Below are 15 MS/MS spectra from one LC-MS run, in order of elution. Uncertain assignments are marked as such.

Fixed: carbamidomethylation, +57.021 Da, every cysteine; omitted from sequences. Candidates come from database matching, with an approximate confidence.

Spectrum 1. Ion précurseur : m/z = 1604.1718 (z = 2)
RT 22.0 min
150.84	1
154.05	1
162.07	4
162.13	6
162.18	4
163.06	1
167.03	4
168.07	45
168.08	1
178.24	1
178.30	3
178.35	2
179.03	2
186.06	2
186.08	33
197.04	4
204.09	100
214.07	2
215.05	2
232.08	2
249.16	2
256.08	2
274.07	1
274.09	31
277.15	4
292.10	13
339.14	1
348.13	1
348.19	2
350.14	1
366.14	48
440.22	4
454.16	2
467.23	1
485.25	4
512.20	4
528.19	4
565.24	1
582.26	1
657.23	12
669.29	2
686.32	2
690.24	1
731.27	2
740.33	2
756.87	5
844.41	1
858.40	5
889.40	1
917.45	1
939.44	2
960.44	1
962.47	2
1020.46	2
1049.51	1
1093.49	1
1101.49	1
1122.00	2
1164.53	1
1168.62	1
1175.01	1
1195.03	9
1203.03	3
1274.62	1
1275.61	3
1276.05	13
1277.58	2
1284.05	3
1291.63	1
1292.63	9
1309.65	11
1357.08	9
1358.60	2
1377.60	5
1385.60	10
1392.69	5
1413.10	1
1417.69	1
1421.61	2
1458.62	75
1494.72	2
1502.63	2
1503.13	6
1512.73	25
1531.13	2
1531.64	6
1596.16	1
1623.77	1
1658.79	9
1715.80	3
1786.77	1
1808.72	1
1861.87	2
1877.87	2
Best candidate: YLYLASN[Glycan:HexNAc4Hex4Fuc1NeuAc1]HSNK, strong
Mods: an N-glycan of composition HexNAc4Hex4Fuc1NeuAc1 on N7 | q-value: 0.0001 | Precursor neutral mass: 3206.329 Da | Residues the ladder does not order: Y1-L2, L4-A5, S6-N7, N10-K11
Fragment matches: oxonium HexNAc-2H2O 168.07; oxonium HexNAc-H2O 186.08; oxonium HexNAc 204.09; a2 249.16; oxonium NeuAc-H2O 274.09; b2 277.15; oxonium NeuAc 292.10; internal SNH 339.14; y3 348.19; oxonium HexHexNAc 366.14; b3 440.22; y4-H2O 467.23; y4 485.25; oxonium HexHexNAcFuc 512.20; oxonium Hex2HexNAc 528.19; y5-NH3 582.26; oxonium HexHexNAcNeuAc 657.23; y6-NH3 669.29; y6 686.32; y7-NH3 740.33; Y1^2 756.87; Y2^2 858.40; Y3^2 939.44; b8 962.47; Y4^2 1020.46; b9 1049.51; Y5^2 1101.49; Y0 1309.65; Y1 1512.73; Y1+Fuc 1658.79; Y2 1715.80; Y2+Fuc 1861.87; Y3 1877.87

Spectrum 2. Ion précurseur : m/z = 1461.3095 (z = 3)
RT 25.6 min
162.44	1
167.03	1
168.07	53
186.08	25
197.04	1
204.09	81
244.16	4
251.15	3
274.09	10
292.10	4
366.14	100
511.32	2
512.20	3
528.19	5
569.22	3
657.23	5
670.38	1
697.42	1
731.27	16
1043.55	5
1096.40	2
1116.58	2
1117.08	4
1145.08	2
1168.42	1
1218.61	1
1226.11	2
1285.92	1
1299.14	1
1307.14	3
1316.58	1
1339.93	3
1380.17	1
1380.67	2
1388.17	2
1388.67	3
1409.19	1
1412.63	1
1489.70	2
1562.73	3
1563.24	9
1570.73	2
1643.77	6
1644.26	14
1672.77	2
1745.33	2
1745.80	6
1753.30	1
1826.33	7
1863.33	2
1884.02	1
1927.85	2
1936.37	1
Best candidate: LHINHNNLTESVGPLPK carrying about 2499 Da of N-glycan of unsettled composition, strong
Precursor neutral mass: 4380.907 Da
Fragment matches: oxonium HexNAc-2H2O 168.07; oxonium HexNAc-H2O 186.08; oxonium HexNAc 204.09; y2 244.16; b2 251.15; oxonium HexHexNAc 366.14; y5 511.32; oxonium HexHexNAcFuc 512.20; oxonium Hex2HexNAc 528.19; y7 697.42; Y1^2 1043.55; Y1+Fuc^2 1116.58; Y1+Fuc^2 isotope 1117.08; Y2^2 1145.08; Y3^2 1226.11; Y4^2 1307.14; Y5^2 1388.17; Y5^2 isotope 1388.67

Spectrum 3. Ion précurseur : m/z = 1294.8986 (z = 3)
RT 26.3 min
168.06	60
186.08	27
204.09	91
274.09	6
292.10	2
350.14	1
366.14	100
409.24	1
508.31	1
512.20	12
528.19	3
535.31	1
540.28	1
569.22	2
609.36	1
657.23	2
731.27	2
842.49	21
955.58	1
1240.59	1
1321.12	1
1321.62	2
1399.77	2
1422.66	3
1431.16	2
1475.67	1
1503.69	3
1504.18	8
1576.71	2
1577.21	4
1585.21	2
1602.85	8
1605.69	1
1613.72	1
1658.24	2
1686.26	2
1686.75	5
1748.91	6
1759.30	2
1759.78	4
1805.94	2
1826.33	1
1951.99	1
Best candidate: ASNATLPPITVTSK, glycosylated (about 2483 Da of glycan, composition uncertain), strong
Precursor neutral mass: 3881.674 Da
Fragment matches: oxonium HexNAc-2H2O 168.06; oxonium HexNAc-H2O 186.08; oxonium HexNAc 204.09; oxonium HexHexNAc 366.14; internal TLPP 409.24; internal PPITV 508.31; oxonium HexHexNAcFuc 512.20; oxonium Hex2HexNAc 528.19; y5 535.31; b6-H2O 540.28; internal PPITVT 609.36; y8 842.49; y9 955.58; Y0 1399.77; Y1 1602.85; Y1+Fuc 1748.91; Y2 1805.94; Y2+Fuc 1951.99

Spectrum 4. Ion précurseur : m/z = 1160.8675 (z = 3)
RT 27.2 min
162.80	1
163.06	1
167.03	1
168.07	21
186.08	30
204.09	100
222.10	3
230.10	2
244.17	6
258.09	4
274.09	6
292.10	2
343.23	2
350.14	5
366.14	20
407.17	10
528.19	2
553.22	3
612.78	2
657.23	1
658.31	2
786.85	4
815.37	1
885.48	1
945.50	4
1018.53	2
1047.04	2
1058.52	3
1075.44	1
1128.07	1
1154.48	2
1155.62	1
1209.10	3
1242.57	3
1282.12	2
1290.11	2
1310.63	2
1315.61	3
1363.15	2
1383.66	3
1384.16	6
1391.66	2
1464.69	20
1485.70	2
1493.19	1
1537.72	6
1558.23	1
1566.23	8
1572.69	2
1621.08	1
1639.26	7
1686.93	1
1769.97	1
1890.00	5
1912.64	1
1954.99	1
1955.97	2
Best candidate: none found
Precursor neutral mass: 3479.581 Da

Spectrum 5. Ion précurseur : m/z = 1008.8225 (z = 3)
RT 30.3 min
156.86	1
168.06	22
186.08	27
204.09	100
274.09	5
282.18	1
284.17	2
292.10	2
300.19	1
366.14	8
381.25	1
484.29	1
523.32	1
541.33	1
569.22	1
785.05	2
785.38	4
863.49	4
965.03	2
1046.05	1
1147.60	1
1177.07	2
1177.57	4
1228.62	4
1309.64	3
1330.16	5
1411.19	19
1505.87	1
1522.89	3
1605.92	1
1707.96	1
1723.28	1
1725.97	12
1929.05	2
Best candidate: VVTVAALGTNISIHK, glycosylated (about 1502 Da of glycan, composition uncertain), strong
Precursor neutral mass: 3023.446 Da
Fragment matches: oxonium HexNAc-2H2O 168.06; oxonium HexNAc-H2O 186.08; oxonium HexNAc 204.09; b3-H2O 282.18; y2 284.17; b3 300.19; oxonium HexHexNAc 366.14; b4-H2O 381.25; y4 484.29; b6-H2O 523.32; b6 541.33; Y1^2 863.49; Y2^2 965.03; Y3^2 1046.05; Y0 1522.89; Y1 1725.97; Y2 1929.05

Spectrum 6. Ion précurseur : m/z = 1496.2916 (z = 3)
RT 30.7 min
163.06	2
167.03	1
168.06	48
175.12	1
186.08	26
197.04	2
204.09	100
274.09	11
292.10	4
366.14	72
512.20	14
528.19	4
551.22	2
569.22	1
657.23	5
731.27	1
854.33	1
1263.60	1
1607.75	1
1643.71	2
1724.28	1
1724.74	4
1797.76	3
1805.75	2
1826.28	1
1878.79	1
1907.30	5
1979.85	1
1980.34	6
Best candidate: no peptide assigned
Precursor neutral mass: 4485.853 Da

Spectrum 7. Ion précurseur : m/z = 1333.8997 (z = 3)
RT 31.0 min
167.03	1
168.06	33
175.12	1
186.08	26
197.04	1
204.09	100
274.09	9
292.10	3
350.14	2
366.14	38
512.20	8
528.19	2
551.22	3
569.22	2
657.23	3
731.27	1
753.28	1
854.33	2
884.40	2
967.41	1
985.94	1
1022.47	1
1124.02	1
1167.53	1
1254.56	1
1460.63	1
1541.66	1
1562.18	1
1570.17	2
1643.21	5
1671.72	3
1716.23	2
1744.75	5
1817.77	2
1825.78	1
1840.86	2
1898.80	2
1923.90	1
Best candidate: YLPVNSSLLTSDCSER, glycosylated (about 2159 Da of glycan, composition uncertain), strong
Precursor neutral mass: 3998.677 Da
Fragment matches: oxonium HexNAc-2H2O 168.06; y1 175.12; oxonium HexNAc-H2O 186.08; oxonium HexNAc 204.09; oxonium HexHexNAc 366.14; oxonium HexHexNAcFuc 512.20; oxonium Hex2HexNAc 528.19; y4 551.22; y6 753.28; y7 854.33; y8 967.41; Y1^2 1022.47; Y2^2 1124.02; y10 1167.53; y11 1254.56; Y0 1840.86

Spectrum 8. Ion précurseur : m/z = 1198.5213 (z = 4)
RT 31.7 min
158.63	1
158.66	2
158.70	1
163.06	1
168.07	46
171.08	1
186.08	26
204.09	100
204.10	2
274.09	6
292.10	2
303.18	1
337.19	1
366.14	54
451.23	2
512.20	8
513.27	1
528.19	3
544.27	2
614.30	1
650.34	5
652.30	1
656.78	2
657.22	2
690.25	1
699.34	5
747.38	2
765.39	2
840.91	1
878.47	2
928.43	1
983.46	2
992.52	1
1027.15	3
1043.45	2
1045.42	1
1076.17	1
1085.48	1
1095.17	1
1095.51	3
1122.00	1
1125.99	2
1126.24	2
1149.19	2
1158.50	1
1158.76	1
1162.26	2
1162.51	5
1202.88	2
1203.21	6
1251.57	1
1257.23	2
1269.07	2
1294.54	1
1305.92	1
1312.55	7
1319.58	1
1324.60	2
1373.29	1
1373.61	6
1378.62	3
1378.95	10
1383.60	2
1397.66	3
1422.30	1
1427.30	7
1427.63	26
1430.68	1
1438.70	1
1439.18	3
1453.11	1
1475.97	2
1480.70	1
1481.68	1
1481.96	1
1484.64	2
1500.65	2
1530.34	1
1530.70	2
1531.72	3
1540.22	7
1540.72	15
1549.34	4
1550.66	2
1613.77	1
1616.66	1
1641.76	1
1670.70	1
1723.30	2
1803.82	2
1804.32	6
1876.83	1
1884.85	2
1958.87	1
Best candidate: AEIHGGSLINLTWTAPGDDYDHGTAHK, glycosylated (about 1915 Da of glycan, composition uncertain), strong
Precursor neutral mass: 4790.056 Da
Fragment matches: oxonium HexNAc-2H2O 168.07; oxonium HexNAc-H2O 186.08; oxonium HexNAc 204.09; oxonium HexHexNAc 366.14; b4 451.23; oxonium HexHexNAcFuc 512.20; y5 513.27; oxonium Hex2HexNAc 528.19; y6 650.34; b7 652.30; y12^2 656.78; b14^2 747.38; b8 765.39; b9 878.47; y8 928.43; b10 992.52; Y1^3 1027.15; y9 1043.45; Y4^3 1202.88; Y4^3 isotope 1203.21; y12-H2O 1294.54; y12 1312.55; y13 1383.60; Y0^2 1438.70; y14 1484.64; Y1^2 1540.22; Y1^2 isotope 1540.72; Y2^2 1641.76; y15 1670.70; Y4^2 1803.82; Y4^2 isotope 1804.32; y17 1884.85

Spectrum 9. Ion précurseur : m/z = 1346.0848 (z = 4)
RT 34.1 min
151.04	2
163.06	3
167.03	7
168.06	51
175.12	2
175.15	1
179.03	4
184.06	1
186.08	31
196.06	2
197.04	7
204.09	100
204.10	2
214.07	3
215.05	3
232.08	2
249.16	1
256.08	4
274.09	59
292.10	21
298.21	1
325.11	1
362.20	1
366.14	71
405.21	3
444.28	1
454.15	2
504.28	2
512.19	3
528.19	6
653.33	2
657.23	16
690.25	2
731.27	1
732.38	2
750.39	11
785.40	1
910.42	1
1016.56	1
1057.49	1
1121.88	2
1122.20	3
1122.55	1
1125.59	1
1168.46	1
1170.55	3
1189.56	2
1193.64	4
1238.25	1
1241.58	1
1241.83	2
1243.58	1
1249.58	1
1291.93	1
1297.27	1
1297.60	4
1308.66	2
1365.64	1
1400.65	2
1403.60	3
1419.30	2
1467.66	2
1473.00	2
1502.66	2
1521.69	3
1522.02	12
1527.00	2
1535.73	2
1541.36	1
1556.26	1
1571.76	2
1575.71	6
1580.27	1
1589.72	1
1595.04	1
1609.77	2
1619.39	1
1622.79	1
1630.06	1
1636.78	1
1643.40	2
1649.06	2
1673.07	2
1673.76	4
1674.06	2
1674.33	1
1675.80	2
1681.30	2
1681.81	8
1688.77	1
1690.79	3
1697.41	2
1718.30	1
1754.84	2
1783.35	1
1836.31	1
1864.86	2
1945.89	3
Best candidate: YIQVVYLHNNN[Glycan:HexNAc4Hex6Fuc1NeuAc1]ISVVGSSDFCPPGHNTK, strong
Mods: an N-glycan of composition HexNAc4Hex6Fuc1NeuAc1 on N11 | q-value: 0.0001 | Precursor neutral mass: 5380.310 Da | Residues the ladder does not order: Y1-Q3, V5-H8, N9-I12, S13-V14, G16-D19, P23-H25, N26-K28
Fragment matches: oxonium HexNAc-2H2O 168.06; oxonium HexNAc-H2O 186.08; oxonium HexNAc 204.09; a2 249.16; oxonium NeuAc-H2O 274.09; oxonium NeuAc 292.10; y3 362.20; oxonium HexHexNAc 366.14; b3 405.21; b4 504.28; oxonium HexHexNAcFuc 512.19; oxonium Hex2HexNAc 528.19; y6 653.33; oxonium HexHexNAcNeuAc 657.23; y7-H2O 732.38; y7 750.39; y8 910.42; b8 1016.56; y9 1057.49; Y4^3 1297.27; Y4^3 isotope 1297.60; y13 1403.60; y14 1502.66; Y0^2 1580.27; Y1^2 1681.81; y16 1688.77; Y1+Fuc^2 1754.84; Y2^2 1783.35

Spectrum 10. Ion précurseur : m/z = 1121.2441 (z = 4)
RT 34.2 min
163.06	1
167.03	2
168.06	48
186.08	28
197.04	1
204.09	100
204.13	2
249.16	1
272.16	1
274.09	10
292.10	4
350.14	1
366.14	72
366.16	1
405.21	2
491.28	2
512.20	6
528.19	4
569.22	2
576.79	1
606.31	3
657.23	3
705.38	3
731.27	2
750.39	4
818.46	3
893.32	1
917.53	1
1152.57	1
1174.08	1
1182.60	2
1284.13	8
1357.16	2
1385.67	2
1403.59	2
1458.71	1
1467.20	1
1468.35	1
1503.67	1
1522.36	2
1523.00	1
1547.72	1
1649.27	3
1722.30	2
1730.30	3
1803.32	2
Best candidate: GLTLQNSQWM[Oxidation]NGTVIVDSTVGK with an N-glycan of about 2118 Da, composition not settled, strong
Precursor neutral mass: 4480.947 Da
Fragment matches: oxonium HexNAc-2H2O 168.06; oxonium HexNAc-H2O 186.08; oxonium HexNAc 204.09; y2 204.13; b3 272.16; oxonium HexHexNAc 366.14; y5 491.28; oxonium HexHexNAcFuc 512.20; oxonium Hex2HexNAc 528.19; y6 606.31; y7 705.38; y8 818.46; y9 917.53; Y0^2 1182.60; Y1^2 1284.13; Y1+Fuc^2 1357.16; Y2^2 1385.67; Y2+Fuc^2 1458.71; Y4^2 1547.72

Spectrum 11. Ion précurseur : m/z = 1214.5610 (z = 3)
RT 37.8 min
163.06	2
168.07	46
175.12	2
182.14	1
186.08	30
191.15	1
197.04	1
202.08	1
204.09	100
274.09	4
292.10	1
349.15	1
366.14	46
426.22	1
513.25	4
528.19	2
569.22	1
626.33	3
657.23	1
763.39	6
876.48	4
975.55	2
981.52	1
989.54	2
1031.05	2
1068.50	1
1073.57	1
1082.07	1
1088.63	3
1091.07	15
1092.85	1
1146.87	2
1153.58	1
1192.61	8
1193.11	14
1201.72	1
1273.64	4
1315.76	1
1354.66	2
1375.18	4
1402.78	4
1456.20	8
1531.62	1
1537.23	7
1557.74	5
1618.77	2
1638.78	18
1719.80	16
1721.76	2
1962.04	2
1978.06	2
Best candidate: NSFNISNLLVLHLSHNR plus an N-glycan near 1664 Da; its composition is open, strong
Precursor neutral mass: 3640.661 Da
Fragment matches: oxonium HexNAc-2H2O 168.07; y1 175.12; oxonium HexNAc-H2O 186.08; b2 202.08; oxonium HexNAc 204.09; b3 349.15; oxonium HexHexNAc 366.14; y3 426.22; y4 513.25; oxonium Hex2HexNAc 528.19; y5 626.33; y6 763.39; y7 876.48; y8 975.55; Y0^2 989.54; y9 1088.63; Y1^2 1091.07; Y2^2 1192.61; Y2^2 isotope 1193.11; y10 1201.72; Y3^2 1273.64; y11 1315.76; Y4^2 1354.66; y12 1402.78; Y0 1978.06

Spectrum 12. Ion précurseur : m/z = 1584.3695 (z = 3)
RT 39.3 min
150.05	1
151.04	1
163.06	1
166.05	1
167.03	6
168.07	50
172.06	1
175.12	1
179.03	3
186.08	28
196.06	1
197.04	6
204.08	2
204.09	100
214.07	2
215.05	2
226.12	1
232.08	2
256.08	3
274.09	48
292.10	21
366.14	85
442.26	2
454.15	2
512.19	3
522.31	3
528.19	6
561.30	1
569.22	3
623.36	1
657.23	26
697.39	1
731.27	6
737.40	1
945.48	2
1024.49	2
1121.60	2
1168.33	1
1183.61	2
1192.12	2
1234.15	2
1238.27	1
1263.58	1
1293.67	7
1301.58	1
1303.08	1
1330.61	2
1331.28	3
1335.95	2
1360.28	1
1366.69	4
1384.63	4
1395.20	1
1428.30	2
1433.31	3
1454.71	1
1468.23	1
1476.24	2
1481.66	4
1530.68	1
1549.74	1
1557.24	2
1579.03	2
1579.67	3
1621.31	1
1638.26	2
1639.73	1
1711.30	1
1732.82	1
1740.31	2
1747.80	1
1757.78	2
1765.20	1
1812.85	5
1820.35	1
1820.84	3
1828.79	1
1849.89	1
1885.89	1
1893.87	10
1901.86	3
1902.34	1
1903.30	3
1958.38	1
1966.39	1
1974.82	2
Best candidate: not identified
Precursor neutral mass: 4750.087 Da

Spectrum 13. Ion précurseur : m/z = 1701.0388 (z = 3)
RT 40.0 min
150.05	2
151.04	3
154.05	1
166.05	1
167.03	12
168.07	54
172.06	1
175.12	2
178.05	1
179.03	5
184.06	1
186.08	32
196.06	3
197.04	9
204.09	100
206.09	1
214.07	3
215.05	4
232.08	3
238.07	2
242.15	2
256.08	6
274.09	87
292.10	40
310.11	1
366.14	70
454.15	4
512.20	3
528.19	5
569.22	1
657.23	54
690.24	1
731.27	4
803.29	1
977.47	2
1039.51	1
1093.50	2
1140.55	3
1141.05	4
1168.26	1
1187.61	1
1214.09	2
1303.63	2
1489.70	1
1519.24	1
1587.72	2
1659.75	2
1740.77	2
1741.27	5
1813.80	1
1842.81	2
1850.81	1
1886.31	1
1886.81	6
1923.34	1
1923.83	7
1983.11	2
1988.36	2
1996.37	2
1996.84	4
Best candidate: none found
Precursor neutral mass: 5100.095 Da

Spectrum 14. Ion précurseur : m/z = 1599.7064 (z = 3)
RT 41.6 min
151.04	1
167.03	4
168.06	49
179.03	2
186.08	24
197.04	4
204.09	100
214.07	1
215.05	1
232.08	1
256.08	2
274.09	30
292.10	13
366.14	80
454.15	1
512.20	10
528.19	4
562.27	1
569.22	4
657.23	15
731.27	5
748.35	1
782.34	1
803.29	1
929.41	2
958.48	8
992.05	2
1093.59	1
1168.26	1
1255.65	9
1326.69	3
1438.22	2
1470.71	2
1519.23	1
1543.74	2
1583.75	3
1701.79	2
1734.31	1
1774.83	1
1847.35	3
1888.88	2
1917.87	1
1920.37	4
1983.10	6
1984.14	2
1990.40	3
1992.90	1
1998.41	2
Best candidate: NPNNDQVFPN[Glycan:HexNAc4Hex5Fuc1NeuAc1]GTLAPSIPIWGGSWR, strong
Mods: an N-glycan of composition HexNAc4Hex5Fuc1NeuAc1 on N10 | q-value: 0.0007 | Precursor neutral mass: 4796.097 Da | Residues the ladder does not order: N1-V7, P9-L13, P15-I17, P18-I19, G21-R25
Fragment matches: oxonium HexNAc-2H2O 168.06; oxonium HexNAc-H2O 186.08; oxonium HexNAc 204.09; oxonium NeuAc-H2O 274.09; oxonium NeuAc 292.10; oxonium HexHexNAc 366.14; oxonium HexHexNAcFuc 512.20; oxonium Hex2HexNAc 528.19; y5 562.27; oxonium HexHexNAcNeuAc 657.23; y6 748.35; b7 782.34; b8 929.41; y8 958.48; y11 1255.65; y12 1326.69; Y1^2 1470.71; Y1+Fuc^2 1543.74; Y4^2 1734.31

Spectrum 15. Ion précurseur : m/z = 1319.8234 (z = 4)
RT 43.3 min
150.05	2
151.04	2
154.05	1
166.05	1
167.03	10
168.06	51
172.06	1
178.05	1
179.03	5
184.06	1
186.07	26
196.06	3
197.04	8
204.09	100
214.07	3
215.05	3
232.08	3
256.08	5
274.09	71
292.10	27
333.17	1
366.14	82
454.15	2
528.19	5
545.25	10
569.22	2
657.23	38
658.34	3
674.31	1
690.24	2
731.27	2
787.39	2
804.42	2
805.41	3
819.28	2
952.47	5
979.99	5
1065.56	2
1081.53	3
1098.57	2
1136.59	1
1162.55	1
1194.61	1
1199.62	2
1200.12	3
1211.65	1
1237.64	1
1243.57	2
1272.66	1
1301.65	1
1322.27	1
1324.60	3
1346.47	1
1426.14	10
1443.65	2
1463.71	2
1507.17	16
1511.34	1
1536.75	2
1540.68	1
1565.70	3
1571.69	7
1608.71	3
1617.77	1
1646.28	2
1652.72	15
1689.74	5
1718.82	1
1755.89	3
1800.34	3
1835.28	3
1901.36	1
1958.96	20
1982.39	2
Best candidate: no confident match
Precursor neutral mass: 5275.264 Da

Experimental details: The protease used was trypsin. Note that fragmentation was by HCD.